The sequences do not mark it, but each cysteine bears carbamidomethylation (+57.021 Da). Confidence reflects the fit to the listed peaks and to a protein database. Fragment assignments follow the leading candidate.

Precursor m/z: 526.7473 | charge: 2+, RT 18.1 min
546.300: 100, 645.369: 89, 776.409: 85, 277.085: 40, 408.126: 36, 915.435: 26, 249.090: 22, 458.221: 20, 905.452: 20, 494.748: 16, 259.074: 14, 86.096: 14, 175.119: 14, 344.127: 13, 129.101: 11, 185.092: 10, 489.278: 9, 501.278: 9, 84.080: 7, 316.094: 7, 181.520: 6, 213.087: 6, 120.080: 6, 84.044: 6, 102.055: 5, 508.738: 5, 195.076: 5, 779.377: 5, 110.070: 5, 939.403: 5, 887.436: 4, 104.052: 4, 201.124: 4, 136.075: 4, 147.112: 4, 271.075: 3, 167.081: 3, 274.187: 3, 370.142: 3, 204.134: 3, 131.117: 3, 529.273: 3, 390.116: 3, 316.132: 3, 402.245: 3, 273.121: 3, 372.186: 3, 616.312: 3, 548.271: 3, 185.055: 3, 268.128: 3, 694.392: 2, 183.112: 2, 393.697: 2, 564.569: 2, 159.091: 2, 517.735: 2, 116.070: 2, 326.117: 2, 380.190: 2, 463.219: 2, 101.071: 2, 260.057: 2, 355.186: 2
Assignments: 175.119 y1+ +R, 274.187 y2+ +V, 402.245 y3+ +Q, 489.278 y4+ +S, 546.300 y5+ +G, 645.369 y6+ +V, 776.409 y7+ +M, 905.452 y8+ +E, 277.085 b2+ +M(+15.99)E, 408.126 b3+ +M, 529.273 y5-NH3+, 887.436 y8-H2O+, 213.087 b2-CH4SO+, 259.074 b2-H2O+, 344.127 b3-CH4SO+, 390.116 b3-H2O+, 249.090 a2+, 494.748 parent-CH4SO++, 273.121 int GSQ, 372.186 int VGSQ, 84.044 Imm-E-H2O, 101.071 Imm-Q, 102.055 Imm-E, 104.052 Imm-M
Best match: M(+15.99)EMVGSQVR - very high, 99%
Calculated mass: 1051.4791 Da | Mass error: +0.9 ppm | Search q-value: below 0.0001 | From protein: Helicase associated domain (Ha2) protein (TGME49_318440, A0A125YMN8) | Residues: 1372-1380 | Species: Toxoplasma gondii | Residues whose order the peaks leave open: none

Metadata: Origin (species): Toxoplasma gondii ME49. The sample: strain: ME49; extract: in-gel tryptic digest. For digestion, trypsin was used. Measured on Orbitrap Eclipse.